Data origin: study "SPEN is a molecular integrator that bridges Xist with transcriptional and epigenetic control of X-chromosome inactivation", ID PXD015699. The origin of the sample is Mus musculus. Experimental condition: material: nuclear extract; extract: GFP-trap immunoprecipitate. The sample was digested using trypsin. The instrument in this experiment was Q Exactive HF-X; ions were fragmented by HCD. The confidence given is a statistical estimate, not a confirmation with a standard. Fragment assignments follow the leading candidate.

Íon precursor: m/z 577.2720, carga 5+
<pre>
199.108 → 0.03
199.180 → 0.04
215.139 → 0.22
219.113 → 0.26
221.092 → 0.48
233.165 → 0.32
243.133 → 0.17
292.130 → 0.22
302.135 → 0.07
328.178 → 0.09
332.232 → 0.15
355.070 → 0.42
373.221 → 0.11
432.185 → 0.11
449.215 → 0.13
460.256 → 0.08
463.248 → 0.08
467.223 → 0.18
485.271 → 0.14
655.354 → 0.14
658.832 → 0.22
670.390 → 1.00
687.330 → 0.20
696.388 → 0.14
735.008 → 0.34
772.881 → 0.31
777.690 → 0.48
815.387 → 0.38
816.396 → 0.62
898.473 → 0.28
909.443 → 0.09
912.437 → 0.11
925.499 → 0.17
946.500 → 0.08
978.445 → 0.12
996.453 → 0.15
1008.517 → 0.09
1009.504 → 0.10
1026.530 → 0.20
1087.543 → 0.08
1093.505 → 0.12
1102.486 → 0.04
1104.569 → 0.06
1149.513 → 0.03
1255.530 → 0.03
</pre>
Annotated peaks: 221.092: b_2, 292.130: b_3, 328.178: y_6 2+, 332.232: y_3, 655.354: y_6, 777.690: y_19 3+, 815.387: y_20 3+, 946.500: y_8, 1087.543: y_10-NH3, 1104.569: y_10
Top hit: GYAFIEYEHERDMHSAYKHADGKK
Estimated confidence: 0.90
Mods: none
Molecular formula: C128H184N36O39S
Monoisotopic mass: 2881.3242 Da
Precursor mass error: -0.2 ppm
Share of listed intensity explained: 24%
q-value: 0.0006
Species: Mus musculus
Order taken from the database: G1-Y2, E6-H14, S15-A16, Y17-K18, H19-D21, G22-K24